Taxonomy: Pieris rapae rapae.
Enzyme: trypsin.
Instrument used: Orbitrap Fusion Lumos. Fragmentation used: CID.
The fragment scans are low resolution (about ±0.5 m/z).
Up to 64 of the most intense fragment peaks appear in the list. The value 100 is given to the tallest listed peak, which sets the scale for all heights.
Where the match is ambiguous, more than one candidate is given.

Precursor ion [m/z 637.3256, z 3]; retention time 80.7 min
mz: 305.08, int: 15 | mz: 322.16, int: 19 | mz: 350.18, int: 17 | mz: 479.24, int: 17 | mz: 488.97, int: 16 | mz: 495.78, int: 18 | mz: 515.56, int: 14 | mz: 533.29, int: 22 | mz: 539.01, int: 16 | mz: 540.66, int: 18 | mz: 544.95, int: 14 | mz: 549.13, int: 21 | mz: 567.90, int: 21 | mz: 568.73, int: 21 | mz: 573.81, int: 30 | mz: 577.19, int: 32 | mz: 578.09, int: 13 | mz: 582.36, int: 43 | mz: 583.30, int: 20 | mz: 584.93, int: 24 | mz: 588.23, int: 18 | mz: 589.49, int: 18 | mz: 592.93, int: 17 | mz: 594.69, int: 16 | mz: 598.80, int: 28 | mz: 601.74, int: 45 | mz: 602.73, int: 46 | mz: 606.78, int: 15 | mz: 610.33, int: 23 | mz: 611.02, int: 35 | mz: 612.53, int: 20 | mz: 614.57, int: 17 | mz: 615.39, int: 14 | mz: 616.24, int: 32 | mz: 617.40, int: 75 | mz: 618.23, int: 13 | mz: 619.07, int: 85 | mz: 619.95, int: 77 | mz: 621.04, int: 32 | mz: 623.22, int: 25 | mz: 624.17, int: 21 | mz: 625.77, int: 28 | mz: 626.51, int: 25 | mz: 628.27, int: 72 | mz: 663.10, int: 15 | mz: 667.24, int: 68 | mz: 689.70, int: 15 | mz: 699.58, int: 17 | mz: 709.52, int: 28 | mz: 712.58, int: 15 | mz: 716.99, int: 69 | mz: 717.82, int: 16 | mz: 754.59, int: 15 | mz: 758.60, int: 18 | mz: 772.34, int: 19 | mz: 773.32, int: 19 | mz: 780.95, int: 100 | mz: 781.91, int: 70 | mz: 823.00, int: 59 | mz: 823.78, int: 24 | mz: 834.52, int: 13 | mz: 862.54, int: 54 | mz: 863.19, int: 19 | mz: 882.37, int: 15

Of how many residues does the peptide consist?
Residue count: 16.

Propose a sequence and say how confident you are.
WYQVGIVSWGIDC(cam)AKK
Assignment confidence: 0.99

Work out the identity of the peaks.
[(780.95, "y14^2"), (716.99, "y13^2"), (667.24, "y12^2"), (862.54, "y15^2"), (582.36, "y10^2"), (577.19, "b4"), (322.16, "a2"), (350.18, "b2"), (882.37, "b15^2"), (578.09, "b4 M+1")]